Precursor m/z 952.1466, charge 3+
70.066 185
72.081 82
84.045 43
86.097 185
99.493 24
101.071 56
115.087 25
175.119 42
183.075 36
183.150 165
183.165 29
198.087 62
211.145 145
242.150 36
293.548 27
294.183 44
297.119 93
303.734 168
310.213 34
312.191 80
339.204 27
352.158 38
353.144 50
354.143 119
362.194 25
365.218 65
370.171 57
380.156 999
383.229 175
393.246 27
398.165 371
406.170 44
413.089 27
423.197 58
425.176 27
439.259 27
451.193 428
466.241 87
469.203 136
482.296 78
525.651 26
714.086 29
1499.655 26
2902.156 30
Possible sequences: {"[Gln->pyro-Glu]-QANTAPITAVGSTALQPLVEAAGEDYQR": "60%", "other": "40%"}
Peak labels: b(4)-H2O 380.156, b(5)-H2O 451.193, b(4) 398.165, Imm-L/I 86.097, Imm-P 70.066, TAPI internal 383.229, PI-CO internal 183.150, PI internal 211.145, b(5) 469.203, b(3) 297.119, y(3) 466.241, Imm-V 72.081, PIT internal 312.191, PITAV internal 482.296, a(4) 370.171, Imm-Q 101.071, PIT-H2O internal 294.183, a(1) 84.045, y(1) 175.119, b(2) 183.075, LQ internal 242.150, PLV internal 310.213, LQP internal 339.204

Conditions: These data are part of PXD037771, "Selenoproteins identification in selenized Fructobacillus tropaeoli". The sample is from Fructobacillus tropaeoli. The study examines how the lactic acid bacterium Fructobacillus tropaeoli CRL 2034 makes selenoproteins. Cells were grown with 0 or 5 ppm selenium, and their cell-free extracts were separated by size-exclusion chromatography with selenium detection by ICP-MS. The main selenium peak was then digested and analysed by shotgun proteomics. The sample: strain: CRL 2034; material: cell-free extract; medium: MRSf; time: 24 h growth; extract: size-exclusion chromatography selenium peak fraction, trypsin digest. Digestion of the proteins employed trypsin. MS/MS on Q Exactive HF, fragmentation by HCD.